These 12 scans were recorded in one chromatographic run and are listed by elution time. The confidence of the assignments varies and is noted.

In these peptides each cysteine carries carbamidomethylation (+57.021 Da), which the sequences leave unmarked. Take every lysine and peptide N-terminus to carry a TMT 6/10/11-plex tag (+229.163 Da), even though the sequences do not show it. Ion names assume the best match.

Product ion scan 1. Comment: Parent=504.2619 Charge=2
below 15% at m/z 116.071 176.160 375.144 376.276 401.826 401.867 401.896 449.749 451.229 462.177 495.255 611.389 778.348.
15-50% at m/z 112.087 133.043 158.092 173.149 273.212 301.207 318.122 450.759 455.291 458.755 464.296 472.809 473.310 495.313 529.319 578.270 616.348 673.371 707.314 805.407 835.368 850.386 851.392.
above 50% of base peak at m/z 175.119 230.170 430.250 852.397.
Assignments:
y1: 175.119
y5: 578.270
y6: 707.314
b1: 301.207
b2: 430.250
b3: 529.319
b4: 616.348
b5: 673.371
y1-NH3: 158.092
y2-NH3: 318.122
y3-NH3: 375.144
y4-NH3: 462.177
a1: 273.212
precursor-H2O^2: 495.255
Imm-R-NH3: 112.087
Imm-C(cam): 133.043
tag ion: 230.170
Peptide: AEVSGCR, 0.90
Cleavages seen: 6 of 6
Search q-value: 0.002
Precursor neutral mass: 1006.509 Da

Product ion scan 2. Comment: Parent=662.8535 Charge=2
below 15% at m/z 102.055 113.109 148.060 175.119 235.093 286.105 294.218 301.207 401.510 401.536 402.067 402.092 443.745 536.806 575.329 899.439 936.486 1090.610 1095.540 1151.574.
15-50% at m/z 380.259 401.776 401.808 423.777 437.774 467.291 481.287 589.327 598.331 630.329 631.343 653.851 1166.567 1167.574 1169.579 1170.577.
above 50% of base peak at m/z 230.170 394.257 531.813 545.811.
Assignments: no ion series assigned
Peptide: unidentified
Precursor neutral mass: 1323.692 Da

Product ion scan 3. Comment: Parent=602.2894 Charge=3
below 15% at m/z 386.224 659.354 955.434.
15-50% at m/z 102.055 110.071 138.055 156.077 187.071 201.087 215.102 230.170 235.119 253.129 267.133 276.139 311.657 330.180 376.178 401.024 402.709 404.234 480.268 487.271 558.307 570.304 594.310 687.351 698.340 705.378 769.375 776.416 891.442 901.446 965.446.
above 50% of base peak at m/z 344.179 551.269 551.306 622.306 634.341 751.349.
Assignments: no ion series assigned
Peptide: unassigned
Precursor neutral mass: 1803.846 Da

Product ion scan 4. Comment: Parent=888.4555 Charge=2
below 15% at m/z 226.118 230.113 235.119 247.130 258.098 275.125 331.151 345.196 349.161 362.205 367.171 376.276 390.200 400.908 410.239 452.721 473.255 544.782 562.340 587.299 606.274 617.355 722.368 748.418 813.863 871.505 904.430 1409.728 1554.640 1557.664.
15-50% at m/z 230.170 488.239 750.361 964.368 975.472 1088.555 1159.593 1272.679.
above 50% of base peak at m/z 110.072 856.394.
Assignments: no ion series assigned
Peptide: no confident match
Precursor neutral mass: 1774.896 Da

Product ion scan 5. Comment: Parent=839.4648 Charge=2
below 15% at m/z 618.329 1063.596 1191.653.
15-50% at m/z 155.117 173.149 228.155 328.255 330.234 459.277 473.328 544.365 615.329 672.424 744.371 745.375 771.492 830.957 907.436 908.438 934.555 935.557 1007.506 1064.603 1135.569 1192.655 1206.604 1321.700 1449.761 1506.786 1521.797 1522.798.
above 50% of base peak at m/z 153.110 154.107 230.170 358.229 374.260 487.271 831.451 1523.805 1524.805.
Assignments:
y2: 473.328
y3: 544.365
y10: 1191.653
b1: 358.229
b2: 487.271
a1: 330.234
a2: 459.277
precursor-NH3^2: 830.957
tag ion: 230.170
Peptide: QEPPGDPSPAPK, 0.50
Precursor neutral mass: 1676.915 Da

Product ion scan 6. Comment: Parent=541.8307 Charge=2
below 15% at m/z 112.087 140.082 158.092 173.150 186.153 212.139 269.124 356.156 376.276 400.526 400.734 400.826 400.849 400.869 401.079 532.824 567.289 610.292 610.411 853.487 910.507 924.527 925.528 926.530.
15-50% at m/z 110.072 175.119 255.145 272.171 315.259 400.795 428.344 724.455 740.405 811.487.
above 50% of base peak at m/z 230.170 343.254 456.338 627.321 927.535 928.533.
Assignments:
y1: 175.119
y2: 272.171
y6: 627.321
y7: 740.405
b1: 343.254
b2: 456.338
b4: 610.411
b5: 724.455
b6: 811.487
y1-NH3: 158.092
y2-NH3: 255.145
y6-NH3: 610.292
a1: 315.259
a2: 428.344
precursor-H2O^2: 532.824
internal-PGN: 269.124
internal-PGNS: 356.156
Imm-R-NH3: 112.087
tag ion: 230.170
Peptide: LIPGNSPR, 0.90
Cleavages seen: 6 of 7
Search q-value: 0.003
Precursor neutral mass: 1081.647 Da

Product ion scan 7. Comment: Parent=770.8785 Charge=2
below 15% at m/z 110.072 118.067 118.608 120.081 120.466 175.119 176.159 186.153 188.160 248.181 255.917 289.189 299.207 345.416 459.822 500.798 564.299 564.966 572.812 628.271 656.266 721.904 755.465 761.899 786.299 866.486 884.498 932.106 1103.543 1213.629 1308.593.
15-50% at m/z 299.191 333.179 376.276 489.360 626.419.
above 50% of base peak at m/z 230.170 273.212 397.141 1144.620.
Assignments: no ion series assigned
Peptide: none found
Precursor neutral mass: 1539.742 Da

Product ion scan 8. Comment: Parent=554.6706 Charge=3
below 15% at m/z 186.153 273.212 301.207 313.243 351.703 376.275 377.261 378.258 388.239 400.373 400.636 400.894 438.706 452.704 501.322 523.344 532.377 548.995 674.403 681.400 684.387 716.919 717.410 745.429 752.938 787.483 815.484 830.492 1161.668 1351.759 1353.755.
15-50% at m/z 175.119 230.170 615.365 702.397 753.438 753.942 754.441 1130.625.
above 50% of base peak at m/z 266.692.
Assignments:
y1: 175.119
y2: 532.377
y2^2: 266.692
y8: 1161.668
y10^2: 681.400
b1: 301.207
b2: 388.239
b3: 501.322
b4: 615.365
b5: 702.397
b6: 815.484
b9: 1130.625
y4-NH3: 717.410
y5-NH3: 830.492
b5-H2O: 684.387
a1: 273.212
a5: 674.403
a6: 787.483
precursor-NH3^3: 548.995
tag ion: 230.170
Peptide: ASINSLLSDKR, 0.99
Cleavages seen: 8 of 10
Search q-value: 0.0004
Precursor neutral mass: 1660.990 Da

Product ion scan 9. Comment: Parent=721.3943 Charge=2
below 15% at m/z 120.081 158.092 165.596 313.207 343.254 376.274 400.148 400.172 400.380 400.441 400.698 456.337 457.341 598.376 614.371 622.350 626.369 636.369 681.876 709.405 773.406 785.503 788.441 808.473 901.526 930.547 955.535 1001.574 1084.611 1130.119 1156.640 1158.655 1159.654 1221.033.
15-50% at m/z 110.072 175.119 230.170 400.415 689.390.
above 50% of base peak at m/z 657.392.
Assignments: no ion series assigned
Peptide: unknown
Precursor neutral mass: 1440.774 Da

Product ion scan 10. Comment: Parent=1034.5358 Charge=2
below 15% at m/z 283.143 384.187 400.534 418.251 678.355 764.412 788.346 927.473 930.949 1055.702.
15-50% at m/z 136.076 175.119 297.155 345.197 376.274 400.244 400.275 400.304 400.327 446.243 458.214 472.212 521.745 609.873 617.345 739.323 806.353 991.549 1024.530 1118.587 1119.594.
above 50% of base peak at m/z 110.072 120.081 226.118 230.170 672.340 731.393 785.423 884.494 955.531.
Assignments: no ion series assigned
Peptide: unknown
Precursor neutral mass: 2067.057 Da

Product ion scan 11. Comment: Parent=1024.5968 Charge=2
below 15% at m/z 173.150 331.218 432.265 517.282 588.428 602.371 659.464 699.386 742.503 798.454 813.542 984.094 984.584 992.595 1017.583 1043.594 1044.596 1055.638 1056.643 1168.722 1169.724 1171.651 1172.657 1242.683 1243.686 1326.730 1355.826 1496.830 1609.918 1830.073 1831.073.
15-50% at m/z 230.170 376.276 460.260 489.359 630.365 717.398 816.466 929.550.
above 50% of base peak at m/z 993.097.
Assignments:
y1: 376.276
y2: 489.359
y3: 588.428
y4: 659.464
b1: 331.218
b2: 460.260
b3: 517.282
b4: 630.365
b5: 717.398
b6: 816.466
b7: 929.550
b8: 1043.594
b9: 1171.651
b10: 1242.683
y5-CH4SO: 742.503
y6-CH4SO: 813.542
y8-CH4SO: 1055.638
y9-CH4SO: 1168.722
b5-H2O: 699.386
b6-H2O: 798.454
a2: 432.265
a4: 602.371
precursor-CH4SO^2: 992.595
tag ion: 230.170
b8 13C: 1044.596
y8-CH4SO 13C: 1056.643
y9-CH4SO 13C: 1169.724
b9 13C: 1172.657
b10 13C: 1243.686
Peptide: TEGLSVLNQAM[Oxidation]AVIK, 0.99
Cleavages seen: 14 of 14
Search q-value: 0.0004
Precursor neutral mass: 2047.179 Da

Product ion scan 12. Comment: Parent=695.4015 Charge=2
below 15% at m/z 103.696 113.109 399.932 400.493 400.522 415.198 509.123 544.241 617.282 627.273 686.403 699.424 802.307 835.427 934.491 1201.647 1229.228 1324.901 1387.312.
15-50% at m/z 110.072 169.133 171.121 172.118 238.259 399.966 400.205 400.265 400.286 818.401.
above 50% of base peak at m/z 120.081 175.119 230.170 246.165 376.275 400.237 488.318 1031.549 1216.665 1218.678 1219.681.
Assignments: no ion series assigned
Peptide: unidentified
Precursor neutral mass: 1388.788 Da

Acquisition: The sample under study is from Rattus norvegicus. Protease for the digest: trypsin. For these measurements the instrument was Q Exactive and fragmentation was done by HCD.